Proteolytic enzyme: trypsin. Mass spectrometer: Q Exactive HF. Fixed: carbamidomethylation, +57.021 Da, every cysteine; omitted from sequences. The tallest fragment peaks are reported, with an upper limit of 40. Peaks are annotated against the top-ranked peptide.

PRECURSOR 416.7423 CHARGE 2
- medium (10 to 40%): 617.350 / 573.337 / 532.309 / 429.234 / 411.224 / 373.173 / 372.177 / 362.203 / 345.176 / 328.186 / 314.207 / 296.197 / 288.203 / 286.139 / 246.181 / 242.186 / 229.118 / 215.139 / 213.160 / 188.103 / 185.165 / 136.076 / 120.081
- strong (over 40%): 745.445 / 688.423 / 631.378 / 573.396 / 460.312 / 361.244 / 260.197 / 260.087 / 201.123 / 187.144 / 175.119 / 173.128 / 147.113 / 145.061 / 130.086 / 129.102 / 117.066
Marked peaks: 147.113 [y1 +K]; 260.197 [y2 +L]; 361.244 [y3 +T]; 460.312 [y4 +V]; 573.396 [y5 +L]; 688.423 [y6 +D]; 745.445 [y7 +G]; 145.061 [b2 +SG]; 260.087 [b3 +D]; 373.173 [b4 +L]; 129.102 [y1-H2O]; 130.086 [y1-NH3]; 242.186 [y2-H2O]; 117.066 [a2]; 345.176 [a4]; 173.128 [VT-CO internal]; 185.165 [LV-CO internal]; 187.144 [TL-CO internal]; 201.123 [VT internal]; 213.160 [LV internal]; 215.139 [TL internal]; 229.118 [DL internal]; 286.139 [GDL internal]; 296.197 [LVT-H2O internal]; 314.207 [LVT internal]; 328.186 [DLV internal]; 429.234 [DLVT internal]
Plausible peptides:
  SGDLVTLK | 99%
Modified residues: none
Formula: C36H65N9O13
Theoretical neutral mass: 831.4702 Da
Bond coverage: 7 of 7
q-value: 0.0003
Organism: Stylophora pistillata
Order not fixed by the main ion series: none